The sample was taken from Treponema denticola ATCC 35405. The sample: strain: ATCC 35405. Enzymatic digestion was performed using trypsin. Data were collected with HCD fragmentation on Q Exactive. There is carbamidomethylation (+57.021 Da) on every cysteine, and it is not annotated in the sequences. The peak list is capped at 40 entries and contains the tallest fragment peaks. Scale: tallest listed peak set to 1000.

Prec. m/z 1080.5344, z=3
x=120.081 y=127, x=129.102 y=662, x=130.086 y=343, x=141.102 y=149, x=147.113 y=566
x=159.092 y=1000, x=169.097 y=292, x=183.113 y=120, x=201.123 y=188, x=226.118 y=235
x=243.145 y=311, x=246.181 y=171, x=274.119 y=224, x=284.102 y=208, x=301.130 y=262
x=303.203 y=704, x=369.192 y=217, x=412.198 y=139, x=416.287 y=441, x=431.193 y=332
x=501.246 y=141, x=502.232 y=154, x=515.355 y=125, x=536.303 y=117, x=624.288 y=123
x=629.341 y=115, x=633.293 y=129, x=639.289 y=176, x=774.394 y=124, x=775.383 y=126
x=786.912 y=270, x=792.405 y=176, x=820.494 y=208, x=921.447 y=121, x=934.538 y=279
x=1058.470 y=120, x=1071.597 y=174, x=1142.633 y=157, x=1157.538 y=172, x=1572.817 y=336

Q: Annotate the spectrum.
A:
m/z 147.11: y(1)+ +K
m/z 246.18: y(2)+ +V
m/z 303.20: y(3)+ +G
m/z 416.29: y(4)+ +I
m/z 515.36: y(5)+ +V
m/z 820.49: y(8)+ +GTF
m/z 934.54: y(9)+ +N
m/z 1071.60: y(10)+ +H
m/z 536.30: y(10)++
m/z 1142.63: y(11)+ +A
m/z 1572.82: y(15)+
m/z 786.91: y(15)++
m/z 201.12: b(2)+ +LS
m/z 501.25: b(4)+ +WN
m/z 629.34: b(5)+ +K
m/z 792.41: b(6)+ +Y
m/z 921.45: b(7)+ +E
m/z 633.29: b(11)++
m/z 129.10: y(1)-H2O+
m/z 130.09: y(1)-NH3+
m/z 183.11: b(2)-H2O+
m/z 369.19: b(3)-H2O+
m/z 774.39: b(6)-H2O+
m/z 775.38: b(6)-NH3+
m/z 624.29: b(11)-H2O++
m/z 141.10: int. AP-CO
m/z 169.10: int. AP
m/z 243.15: int. NK
m/z 274.12: int. SW
m/z 301.13: int. WN
m/z 431.19: int. EGMI
m/z 502.23: int. PAFDA
m/z 639.29: int. PAFDAH
m/z 120.08: immonium F
m/z 159.09: immonium W

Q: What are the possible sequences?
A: LSWNKYEGTEGMISAPAFDAHNGTFVIGVK (confidence 99%)

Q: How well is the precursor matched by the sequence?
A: The theoretical m/z is 1080.5325, which gives an error of +1.7 ppm.